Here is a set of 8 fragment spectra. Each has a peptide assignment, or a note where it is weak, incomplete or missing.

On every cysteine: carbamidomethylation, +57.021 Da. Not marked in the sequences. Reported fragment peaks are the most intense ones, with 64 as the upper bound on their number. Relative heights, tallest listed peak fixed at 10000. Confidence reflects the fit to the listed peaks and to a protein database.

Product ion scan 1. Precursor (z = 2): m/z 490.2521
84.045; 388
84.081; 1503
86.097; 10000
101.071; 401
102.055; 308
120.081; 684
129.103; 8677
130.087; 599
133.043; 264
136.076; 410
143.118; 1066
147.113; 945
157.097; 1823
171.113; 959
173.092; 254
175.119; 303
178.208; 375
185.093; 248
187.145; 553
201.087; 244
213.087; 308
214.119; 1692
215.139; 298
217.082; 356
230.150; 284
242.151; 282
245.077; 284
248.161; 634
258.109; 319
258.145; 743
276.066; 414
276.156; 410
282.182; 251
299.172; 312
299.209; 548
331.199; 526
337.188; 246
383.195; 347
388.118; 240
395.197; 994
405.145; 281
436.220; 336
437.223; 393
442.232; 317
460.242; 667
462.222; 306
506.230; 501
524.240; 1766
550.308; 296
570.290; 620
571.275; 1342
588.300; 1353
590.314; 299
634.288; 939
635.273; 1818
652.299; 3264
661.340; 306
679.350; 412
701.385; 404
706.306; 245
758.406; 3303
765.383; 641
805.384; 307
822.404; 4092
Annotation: y1 = 147.11, y2 = 248.16, y3 = 395.20, y4 = 524.24, y5 = 652.30, y6 = 765.38, y6²⁺ = 383.20, y7 = 822.40, y1-H2O = 129.10, y1-NH3 = 130.09, y2-H2O = 230.15, y3-CH4SO = 331.20, y4-CH4SO = 460.24, y4-H2O = 506.23, y5-CH4SO = 588.30, y5-H2O = 634.29, y5-NH3 = 635.27, y6-CH4SO = 701.39, y7-CH4SO = 758.41, y7-NH3 = 805.38, int GI-CO = 143.12, int GI = 171.11, int IQ = 242.15, int QE = 258.11, int GIQ = 299.17, int QEM[+15.9949] = 405.15, E-H2O immonium = 84.05, K-NH3 immonium = 84.08, L/I immonium = 86.10, Q immonium = 101.07, E immonium = 102.06
Putative IDs:
1. [+42.0106]-LGIQEM[+15.9949]TK isolated at M+2	90%
Modifications: acetylation on the N-terminus and oxidation on M6
Precursor neutral mass: 978.490 Da (M+2 peak)
Residues whose order the peaks leave open: none

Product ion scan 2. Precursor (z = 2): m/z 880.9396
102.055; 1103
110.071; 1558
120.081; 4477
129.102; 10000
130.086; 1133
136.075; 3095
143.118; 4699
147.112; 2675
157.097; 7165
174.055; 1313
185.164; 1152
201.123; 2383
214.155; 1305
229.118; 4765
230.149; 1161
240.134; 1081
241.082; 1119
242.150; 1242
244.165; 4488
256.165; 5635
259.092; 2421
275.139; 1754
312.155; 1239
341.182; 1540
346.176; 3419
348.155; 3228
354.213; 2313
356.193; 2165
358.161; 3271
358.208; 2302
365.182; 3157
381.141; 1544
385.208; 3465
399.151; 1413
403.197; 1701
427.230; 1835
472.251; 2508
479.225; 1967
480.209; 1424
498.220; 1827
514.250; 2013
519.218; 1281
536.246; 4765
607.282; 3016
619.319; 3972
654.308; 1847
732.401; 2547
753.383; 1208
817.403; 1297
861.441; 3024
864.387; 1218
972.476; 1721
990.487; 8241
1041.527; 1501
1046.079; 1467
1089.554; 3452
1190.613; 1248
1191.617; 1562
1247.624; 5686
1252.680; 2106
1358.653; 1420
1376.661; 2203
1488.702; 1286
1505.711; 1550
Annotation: y1 = 147.11, y2 = 244.17, y3 = 358.21, y4 = 472.25, y5 = 619.32, y6 = 732.40, y7 = 861.44, y8 = 990.49, y9 = 1089.55, y10 = 1190.61, y11 = 1247.62, y12 = 1376.66, y13 = 1505.71, y1-H2O = 129.10, y1-NH3 = 130.09, y3-NH3 = 341.18, y8-H2O = 972.48, y12-H2O = 1358.65, int VEE = 358.16, E immonium = 102.06, F immonium = 120.08, y10 isotope = 1191.62
Putative IDs:
1. [+42.0106]-IVEEGTVEEIFNNPK isolated at M+1	99%
Modifications: acetylation on the N-terminus
Precursor neutral mass: 1759.865 Da (M+1 peak)
Residues whose order the peaks leave open: I1-V2

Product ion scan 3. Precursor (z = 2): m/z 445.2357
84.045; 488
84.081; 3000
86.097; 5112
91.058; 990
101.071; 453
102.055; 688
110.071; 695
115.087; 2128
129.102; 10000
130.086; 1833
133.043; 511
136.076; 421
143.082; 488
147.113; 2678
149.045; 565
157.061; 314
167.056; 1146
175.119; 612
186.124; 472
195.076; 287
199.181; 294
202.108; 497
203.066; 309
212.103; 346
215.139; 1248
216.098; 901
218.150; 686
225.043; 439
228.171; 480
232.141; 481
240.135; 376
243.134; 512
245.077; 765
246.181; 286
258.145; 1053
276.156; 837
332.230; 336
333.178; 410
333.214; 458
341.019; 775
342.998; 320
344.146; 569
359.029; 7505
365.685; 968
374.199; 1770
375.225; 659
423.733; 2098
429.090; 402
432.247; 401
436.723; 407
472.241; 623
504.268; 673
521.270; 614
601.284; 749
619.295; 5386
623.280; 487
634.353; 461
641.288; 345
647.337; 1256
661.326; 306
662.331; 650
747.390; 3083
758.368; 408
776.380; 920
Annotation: y1 = 147.11, y2 = 276.16, y3 = 375.23, y4 = 504.27, y5 = 619.30, y6 = 747.39, y6²⁺ = 374.20, y1-H2O = 129.10, y1-NH3 = 130.09, y2-H2O = 258.15, y5-H2O = 601.28, y6-NH3²⁺ = 365.69, int DEV = 344.15, int KDEV = 472.24, E-H2O immonium = 84.05, K-NH3 immonium = 84.08, E immonium = 102.06
Putative IDs:
1. [+42.0106]-VKDEVEK isolated at M+1	90%
Modifications: acetylation on the N-terminus
Precursor neutral mass: 888.457 Da (M+1 peak)
Residues whose order the peaks leave open: none

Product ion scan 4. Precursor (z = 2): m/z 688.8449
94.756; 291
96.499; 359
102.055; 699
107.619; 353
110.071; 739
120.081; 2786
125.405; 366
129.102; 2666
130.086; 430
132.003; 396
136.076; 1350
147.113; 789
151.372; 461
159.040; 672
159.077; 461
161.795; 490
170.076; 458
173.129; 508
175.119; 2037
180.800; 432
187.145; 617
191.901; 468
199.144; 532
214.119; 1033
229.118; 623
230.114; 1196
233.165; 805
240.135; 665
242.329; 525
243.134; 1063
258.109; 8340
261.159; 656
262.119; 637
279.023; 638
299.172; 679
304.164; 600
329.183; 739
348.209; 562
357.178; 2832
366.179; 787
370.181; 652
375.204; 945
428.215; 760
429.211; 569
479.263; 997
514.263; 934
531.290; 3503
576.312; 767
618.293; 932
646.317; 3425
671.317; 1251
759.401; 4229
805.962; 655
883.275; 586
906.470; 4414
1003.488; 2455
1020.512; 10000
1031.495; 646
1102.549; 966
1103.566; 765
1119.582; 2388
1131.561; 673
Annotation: y1 = 175.12, y2 = 304.16, y4 = 531.29, y5 = 646.32, y6 = 759.40, y7 = 906.47, y8 = 1020.51, y9 = 1119.58, y4-NH3 = 514.26, y8-NH3 = 1003.49, y9-NH3 = 1102.55, a2 = 229.12, int VV = 199.14, int VN = 214.12, int FL-CO = 233.17, int LE = 243.13, int FL = 261.16, int NF = 262.12, int NLE = 357.18, int NFL = 375.20, E immonium = 102.06, F immonium = 120.08, y9-NH3 isotope = 1103.57
Putative IDs:
1. [+42.0106]-DVVNFLDNLER isolated at M+1	90%
Modifications: acetylation on the N-terminus
Precursor neutral mass: 1375.675 Da (M+1 peak)
Residues whose order the peaks leave open: D1-V2, N8-L9

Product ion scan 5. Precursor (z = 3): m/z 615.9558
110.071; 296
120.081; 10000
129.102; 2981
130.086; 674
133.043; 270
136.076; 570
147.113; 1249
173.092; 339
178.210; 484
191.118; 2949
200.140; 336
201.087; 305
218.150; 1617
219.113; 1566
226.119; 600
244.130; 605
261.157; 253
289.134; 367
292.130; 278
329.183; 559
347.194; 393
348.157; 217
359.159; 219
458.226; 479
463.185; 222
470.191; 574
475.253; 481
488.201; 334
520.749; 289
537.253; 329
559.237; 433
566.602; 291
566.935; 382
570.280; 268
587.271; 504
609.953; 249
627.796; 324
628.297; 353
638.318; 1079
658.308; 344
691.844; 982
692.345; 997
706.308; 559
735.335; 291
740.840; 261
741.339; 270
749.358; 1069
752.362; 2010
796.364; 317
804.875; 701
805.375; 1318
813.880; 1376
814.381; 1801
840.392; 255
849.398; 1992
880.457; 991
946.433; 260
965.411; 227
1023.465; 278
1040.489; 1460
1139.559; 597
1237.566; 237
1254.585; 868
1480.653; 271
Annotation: y1 = 147.11, y2 = 218.15, y3 = 347.19, y4 = 475.25, y5 = 638.32, y6 = 752.36, y7 = 880.46, y8 = 1040.49, y8²⁺ = 520.75, y9 = 1139.56, y9²⁺ = 570.28, y10 = 1254.59, y10²⁺ = 627.80, y11²⁺ = 691.84, y12²⁺ = 749.36, y13²⁺ = 813.88, y14²⁺ = 849.40, y14³⁺ = 566.60, b2 = 219.11, b3 = 348.16, b4 = 463.19, b6 = 706.31, b7 = 805.38, b8 = 965.41, y1-H2O = 129.10, y1-NH3 = 130.09, y2-H2O = 200.14, y3-H2O = 329.18, y4-NH3 = 458.23, y6-NH3 = 735.34, y8-NH3 = 1023.47, y10-NH3 = 1237.57, y13-H2O²⁺ = 804.88, y14-H2O²⁺ = 840.39, b12-H2O = 1480.65, b12-H2O²⁺ = 740.84, a2 = 191.12, precursor-NH3³⁺ = 609.95, int AE-CO = 173.09, int AE = 201.09, int DK = 244.13, int CK = 289.13, int YQ = 292.13, int DKD = 359.16, int EDKD = 488.20, F immonium = 120.08, C(cam) immonium = 133.04, Y immonium = 136.08, y14³⁺ isotope = 566.94, y10²⁺ isotope = 628.30, y11²⁺ isotope = 692.35, b12-H2O²⁺ isotope = 741.34, y13²⁺ isotope = 814.38
Putative IDs:
1. FAEDKDVCKNYQEAK isolated at M+1	99%
Modifications: only the fixed ones
Precursor neutral mass: 1844.846 Da (M+1 peak)
Residues whose order the peaks leave open: none

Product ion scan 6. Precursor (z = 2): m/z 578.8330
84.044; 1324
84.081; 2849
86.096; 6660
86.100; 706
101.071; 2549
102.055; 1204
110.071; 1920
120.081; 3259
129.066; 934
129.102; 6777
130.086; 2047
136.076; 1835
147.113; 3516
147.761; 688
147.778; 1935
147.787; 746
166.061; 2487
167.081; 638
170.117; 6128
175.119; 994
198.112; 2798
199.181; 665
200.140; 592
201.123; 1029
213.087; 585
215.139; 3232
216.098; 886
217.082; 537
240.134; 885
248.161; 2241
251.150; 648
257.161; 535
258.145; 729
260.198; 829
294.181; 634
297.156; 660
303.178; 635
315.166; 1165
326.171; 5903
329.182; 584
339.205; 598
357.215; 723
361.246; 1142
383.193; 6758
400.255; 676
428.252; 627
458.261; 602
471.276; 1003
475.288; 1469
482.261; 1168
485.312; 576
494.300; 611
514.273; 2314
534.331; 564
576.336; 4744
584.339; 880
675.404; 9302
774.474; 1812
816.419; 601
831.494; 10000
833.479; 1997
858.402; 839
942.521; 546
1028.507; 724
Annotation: -
Putative IDs: not identified
Precursor neutral mass: 1155.651 Da

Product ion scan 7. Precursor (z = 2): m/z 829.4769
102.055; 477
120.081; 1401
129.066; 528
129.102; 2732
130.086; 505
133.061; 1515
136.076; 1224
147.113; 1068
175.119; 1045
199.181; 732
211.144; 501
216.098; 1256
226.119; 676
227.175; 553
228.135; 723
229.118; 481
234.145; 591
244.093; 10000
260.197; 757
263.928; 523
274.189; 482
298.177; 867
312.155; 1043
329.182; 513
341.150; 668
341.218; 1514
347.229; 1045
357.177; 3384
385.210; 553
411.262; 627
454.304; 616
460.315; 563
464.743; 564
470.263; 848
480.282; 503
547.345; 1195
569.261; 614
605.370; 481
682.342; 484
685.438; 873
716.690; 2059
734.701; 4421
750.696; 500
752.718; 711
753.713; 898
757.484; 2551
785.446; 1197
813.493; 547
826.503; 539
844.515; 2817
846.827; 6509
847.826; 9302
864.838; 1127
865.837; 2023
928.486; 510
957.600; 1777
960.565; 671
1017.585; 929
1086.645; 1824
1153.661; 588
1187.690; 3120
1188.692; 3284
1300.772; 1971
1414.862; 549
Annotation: -
Putative IDs: unidentified
Precursor neutral mass: 1656.939 Da

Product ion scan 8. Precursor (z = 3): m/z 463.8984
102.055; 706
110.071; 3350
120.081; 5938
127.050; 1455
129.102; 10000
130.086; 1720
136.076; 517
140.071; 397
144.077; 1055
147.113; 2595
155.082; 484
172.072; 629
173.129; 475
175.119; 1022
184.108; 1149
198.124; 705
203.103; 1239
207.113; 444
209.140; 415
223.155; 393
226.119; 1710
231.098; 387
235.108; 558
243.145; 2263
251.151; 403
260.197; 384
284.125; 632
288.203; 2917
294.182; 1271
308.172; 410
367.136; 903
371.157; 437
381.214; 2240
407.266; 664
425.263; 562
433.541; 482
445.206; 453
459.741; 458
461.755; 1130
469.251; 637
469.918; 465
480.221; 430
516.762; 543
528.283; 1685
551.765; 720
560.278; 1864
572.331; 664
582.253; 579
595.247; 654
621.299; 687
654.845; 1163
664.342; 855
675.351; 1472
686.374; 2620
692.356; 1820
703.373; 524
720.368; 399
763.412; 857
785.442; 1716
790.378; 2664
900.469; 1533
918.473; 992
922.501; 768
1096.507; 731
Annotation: -
Putative IDs: no reliable match
Precursor neutral mass: 1388.673 Da

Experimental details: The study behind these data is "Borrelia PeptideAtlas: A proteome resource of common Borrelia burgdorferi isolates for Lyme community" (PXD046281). organism=Borreliella burgdorferi.